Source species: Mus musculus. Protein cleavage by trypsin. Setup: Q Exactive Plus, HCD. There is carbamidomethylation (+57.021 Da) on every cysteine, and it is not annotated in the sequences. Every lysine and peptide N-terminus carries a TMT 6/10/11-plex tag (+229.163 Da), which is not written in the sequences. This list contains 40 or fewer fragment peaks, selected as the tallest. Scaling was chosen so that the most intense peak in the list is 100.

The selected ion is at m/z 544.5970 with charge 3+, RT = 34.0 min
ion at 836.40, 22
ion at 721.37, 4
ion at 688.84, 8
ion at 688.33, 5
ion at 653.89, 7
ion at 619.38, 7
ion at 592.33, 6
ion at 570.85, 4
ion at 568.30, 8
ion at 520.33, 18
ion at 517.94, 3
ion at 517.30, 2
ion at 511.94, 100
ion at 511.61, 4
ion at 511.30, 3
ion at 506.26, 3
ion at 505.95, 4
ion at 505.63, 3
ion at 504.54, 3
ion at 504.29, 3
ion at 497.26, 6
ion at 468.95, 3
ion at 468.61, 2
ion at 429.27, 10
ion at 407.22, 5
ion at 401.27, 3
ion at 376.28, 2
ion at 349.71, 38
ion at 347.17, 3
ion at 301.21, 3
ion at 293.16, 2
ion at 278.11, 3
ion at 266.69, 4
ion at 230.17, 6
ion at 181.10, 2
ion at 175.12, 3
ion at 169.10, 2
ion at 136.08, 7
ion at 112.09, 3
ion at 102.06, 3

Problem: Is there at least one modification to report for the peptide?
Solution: Yes. Mods: phosphorylation on S10.

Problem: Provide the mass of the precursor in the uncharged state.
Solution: 1630.769 Da, i.e. (m/z − 1.00728) × 3.

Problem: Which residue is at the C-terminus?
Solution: The residue is arginine (R).

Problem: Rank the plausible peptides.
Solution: AQYEDIANRS[Phospho]R
ID confidence: 0.99

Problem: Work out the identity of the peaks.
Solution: 102.06 imm E; 112.09 imm R-NH3; 136.08 imm Y; 175.12 y1; 230.17 whole tag; 293.16 y5-H3PO4^2+; 301.21 b1; 349.71 y6-H3PO4^2+; 401.27 a2; 407.22 y7-H3PO4^2+; 429.27 b2; 511.94 prec-H3PO4^3+; 592.33 b3; 721.37 b4; 836.40 b5

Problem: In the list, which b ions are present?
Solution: b1, b2, b3, b4 and b5.